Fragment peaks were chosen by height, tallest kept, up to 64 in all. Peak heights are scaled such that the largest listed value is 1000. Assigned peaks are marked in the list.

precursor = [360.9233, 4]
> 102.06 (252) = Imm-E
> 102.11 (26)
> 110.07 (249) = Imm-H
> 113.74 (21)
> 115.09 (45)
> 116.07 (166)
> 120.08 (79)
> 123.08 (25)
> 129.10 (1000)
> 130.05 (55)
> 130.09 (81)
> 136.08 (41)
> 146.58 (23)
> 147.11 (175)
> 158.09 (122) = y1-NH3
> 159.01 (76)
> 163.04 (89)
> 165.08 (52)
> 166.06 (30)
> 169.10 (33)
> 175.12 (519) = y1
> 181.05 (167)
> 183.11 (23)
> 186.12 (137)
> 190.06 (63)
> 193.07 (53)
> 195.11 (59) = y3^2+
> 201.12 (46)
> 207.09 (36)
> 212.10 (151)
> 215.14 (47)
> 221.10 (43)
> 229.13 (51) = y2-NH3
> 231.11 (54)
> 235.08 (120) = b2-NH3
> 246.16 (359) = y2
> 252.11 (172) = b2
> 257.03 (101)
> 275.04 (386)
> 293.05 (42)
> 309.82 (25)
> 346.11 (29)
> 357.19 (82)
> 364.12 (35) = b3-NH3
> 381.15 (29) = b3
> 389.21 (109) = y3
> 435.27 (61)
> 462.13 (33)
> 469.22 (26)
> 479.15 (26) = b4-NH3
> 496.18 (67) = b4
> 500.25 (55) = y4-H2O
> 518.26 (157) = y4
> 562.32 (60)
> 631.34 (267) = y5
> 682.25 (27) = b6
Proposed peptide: NHEDEGKLEE(me)AR
Assignment confidence: 0.75
Competing matches: NHEDEGKLE(me)EAR, 0.15
Too few site-determining ions to place the modification firmly.

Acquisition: Material from Bacillus subtilis subsp. subtilis str. 168 was analysed. Sample details: strain: 168. Digestion was done with trypsin. Instrument = Q Exactive.